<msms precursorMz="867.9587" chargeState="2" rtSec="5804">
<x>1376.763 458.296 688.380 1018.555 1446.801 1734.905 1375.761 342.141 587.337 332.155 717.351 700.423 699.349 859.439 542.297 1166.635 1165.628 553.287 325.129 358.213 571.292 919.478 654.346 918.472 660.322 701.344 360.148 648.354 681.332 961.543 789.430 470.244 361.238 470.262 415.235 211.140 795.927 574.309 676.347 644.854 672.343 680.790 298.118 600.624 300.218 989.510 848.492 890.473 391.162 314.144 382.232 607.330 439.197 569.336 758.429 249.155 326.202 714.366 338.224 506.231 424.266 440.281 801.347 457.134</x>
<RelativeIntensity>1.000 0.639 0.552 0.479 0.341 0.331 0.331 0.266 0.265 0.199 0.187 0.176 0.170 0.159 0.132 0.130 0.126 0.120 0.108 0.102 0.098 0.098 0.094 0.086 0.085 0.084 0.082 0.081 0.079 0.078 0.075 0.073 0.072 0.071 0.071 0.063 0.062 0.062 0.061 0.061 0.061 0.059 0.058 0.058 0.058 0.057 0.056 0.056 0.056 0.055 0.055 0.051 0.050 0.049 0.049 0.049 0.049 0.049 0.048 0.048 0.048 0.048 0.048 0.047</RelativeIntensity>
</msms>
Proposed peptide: GSGSAPLFGNFLEPLTK, probability 0.99
Precursor mass error: +2.3 ppm
Share of listed intensity explained: 59%
Backbone bonds with an ion: 10 of 16
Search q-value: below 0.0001
Organism: Schizosaccharomyces pombe
Residues the ladder does not order: G1-S2, G3-S4, P6-L7, N10-F11, L15-K17
Labelled peaks: 332.16 is a5 | 342.14 is b5-H2O | 358.21 is int(PLF) | 360.15 is b5 | 361.24 is y3 | 415.24 is int(PLFG) | 439.20 is b6-H2O | 440.28 is y4-H2O | 458.30 is y4 | 569.34 is y5-H2O | 574.31 is y10-H2O²⁺ | 587.34 is y5 | 676.35 is int(PLFGNF) | 688.38 is y12²⁺ | 699.35 is b8-H2O | 700.42 is y6 | 717.35 is b8 | 795.93 is y15²⁺ | 859.44 is precursor-NH3²⁺ | 961.54 is y8 | 1018.56 is y9 | 1165.63 is y10 | 1166.64 is y10 13C | 1375.76 is y12 | 1446.80 is y13 | 1734.91 is precursor

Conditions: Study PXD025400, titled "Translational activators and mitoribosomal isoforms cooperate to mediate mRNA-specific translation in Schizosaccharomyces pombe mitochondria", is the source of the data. The biological source of the sample is Schizosaccharomyces pombe 927. Recorded for this sample: material: mitochondria; extract: anti-cMyc immunoprecipitate. Digestion was done with trypsin. Instrument used: timsTOF Pro.